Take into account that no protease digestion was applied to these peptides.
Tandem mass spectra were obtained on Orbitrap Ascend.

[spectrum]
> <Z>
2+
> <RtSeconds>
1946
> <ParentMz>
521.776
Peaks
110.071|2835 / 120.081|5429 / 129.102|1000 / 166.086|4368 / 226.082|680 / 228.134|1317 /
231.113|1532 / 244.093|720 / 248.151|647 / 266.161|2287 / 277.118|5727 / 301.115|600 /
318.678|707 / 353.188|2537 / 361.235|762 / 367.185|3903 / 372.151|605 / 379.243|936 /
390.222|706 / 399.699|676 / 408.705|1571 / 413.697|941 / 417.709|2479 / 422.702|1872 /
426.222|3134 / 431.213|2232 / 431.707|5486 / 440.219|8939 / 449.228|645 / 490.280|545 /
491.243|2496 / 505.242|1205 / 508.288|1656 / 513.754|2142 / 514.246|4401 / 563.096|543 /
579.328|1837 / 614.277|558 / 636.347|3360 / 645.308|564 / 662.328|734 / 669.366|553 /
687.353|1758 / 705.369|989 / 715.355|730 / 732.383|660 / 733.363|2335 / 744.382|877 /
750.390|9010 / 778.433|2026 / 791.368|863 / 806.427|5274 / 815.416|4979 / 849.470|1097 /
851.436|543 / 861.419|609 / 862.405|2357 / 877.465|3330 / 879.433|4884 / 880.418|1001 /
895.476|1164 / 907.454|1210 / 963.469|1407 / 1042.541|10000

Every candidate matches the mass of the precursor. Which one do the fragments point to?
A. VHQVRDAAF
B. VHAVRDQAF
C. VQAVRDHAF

C: VQAVRDHAF. Number of matched b and y ions: 3 for A, 3 for B and 8 for C.

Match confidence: 99%
Labelled peaks:
- 166.09: y1
- 645.31: y5
- 744.38: y6
- 815.42: y7
- 228.13: b2
- 669.37: b6
- 806.43: b7
- 877.47: b8
- 399.70: y7-NH3²⁺
- 778.43: a7
- 849.47: a8
- 1042.54: p
- 110.07: immonium H
- 120.08: immonium F
Further peaks fit a co-eluting peptide: HKIEAGNEF/2 at m/z 522.76, with b2 266.16, b3 379.24, b4 508.29, b5 579.33, b6 636.35, b7 750.39, b8 879.43, y8 907.45